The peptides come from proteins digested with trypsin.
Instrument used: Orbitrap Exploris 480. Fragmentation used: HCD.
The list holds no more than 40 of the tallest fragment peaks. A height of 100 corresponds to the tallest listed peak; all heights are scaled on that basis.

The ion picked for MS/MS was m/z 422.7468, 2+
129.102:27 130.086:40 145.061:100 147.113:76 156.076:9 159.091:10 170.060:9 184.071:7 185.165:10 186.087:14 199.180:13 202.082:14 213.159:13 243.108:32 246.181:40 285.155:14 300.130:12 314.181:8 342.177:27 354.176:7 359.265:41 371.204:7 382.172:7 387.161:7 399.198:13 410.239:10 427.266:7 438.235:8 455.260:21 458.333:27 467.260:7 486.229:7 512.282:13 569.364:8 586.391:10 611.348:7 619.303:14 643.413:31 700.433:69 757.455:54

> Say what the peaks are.
y1: 147.113
y2: 246.181
y3: 359.265
y4: 458.333
y5: 586.391
y6: 643.413
y7: 700.433
y8: 757.455
b2: 145.061
b3: 202.082
b5: 387.161
b6: 486.229
y1-H2O: 129.102
y1-NH3: 130.086
y5-NH3: 569.364
b3-H2O: 184.071
int(VL-CO): 185.165
int(GQ): 186.087
int(VL): 213.159
int(GGQ): 243.108
int(GQV): 285.155
int(GGGQ): 300.130
int(GGQV): 342.177

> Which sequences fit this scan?
* SGGGQVLVK (very strong, 99%)

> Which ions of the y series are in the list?
y1, y2, y3, y4, y5, y6, y7 and y8.

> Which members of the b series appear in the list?
b2, b3, b5 and b6.

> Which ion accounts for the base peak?
The signal at m/z 145.061 is annotated b2: the first 2 residues (SG), charge 1+.

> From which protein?
non-specific serine/threonine protein kinase (AXG93_1762s1220, A0A176WAL4), residues 1659 to 1667; it is shared, with other genes numbering 1.